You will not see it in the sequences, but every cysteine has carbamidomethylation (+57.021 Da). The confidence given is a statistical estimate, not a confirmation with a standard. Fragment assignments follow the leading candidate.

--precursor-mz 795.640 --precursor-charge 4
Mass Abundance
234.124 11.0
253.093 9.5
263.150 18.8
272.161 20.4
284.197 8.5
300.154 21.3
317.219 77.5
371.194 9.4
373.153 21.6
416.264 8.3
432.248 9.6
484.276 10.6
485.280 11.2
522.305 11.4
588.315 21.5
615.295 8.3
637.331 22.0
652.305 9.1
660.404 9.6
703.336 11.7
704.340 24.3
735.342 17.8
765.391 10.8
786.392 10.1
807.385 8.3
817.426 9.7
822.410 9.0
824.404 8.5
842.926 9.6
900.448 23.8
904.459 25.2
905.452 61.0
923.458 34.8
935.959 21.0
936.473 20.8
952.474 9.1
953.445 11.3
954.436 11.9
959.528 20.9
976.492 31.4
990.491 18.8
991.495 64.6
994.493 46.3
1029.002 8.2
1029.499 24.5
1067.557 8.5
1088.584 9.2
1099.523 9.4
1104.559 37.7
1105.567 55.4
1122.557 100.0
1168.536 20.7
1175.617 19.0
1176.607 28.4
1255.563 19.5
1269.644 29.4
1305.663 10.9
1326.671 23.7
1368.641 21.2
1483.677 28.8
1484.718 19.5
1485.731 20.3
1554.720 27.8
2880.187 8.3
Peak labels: 317.219 (y3+) | 432.248 (y4+) | 959.528 (y8+) | 1269.644 (y10+) | 1484.718 (y12+) | 786.392 (y13++) | 842.926 (y14++) | 900.448 (y15++) | 935.959 (y16++) | 272.161 (b3+) | 522.305 (b5+) | 637.331 (b6+) | 765.391 (b7+) | 822.410 (b8+) | 923.458 (b9+) | 994.493 (b10+) | 1122.557 (b11+) | 1029.002 (b19++) | 1105.567 (y9-NH3+) | 905.452 (b9-H2O+) | 976.492 (b10-H2O+) | 1104.559 (b11-H2O+) | 253.093 (HD internal) | 300.154 (ADL internal) | 373.153 (WAD internal) | 1029.499 (b19++ isotope) | 1485.731 (y12+ isotope)
Putative peptide: AVTLHDQGTAQWADLSSQFYLREEDIGK via the M+1 peak (confidence 90%)
Chemical formula: C140H212N38O47
Theoretical neutral mass: 3177.5367 Da
Backbone bonds with an ion: 18 of 27
Protein match: Ubiquitin-like modifier-activating enzyme 1 (UBA1, P22314)
Location: 98-125
Measured neutral mass: 3178.531 Da (M+1 peak)

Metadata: The material is from Homo sapiens. Experimental condition: material: colon mucosa biopsy (sigmoid); clinical group: healthy control; method: nanoLC C18, Q Exactive Plus, positive DDA, label-free. The protein sample was treated with trypsin for digestion. Note that fragmentation was by HCD.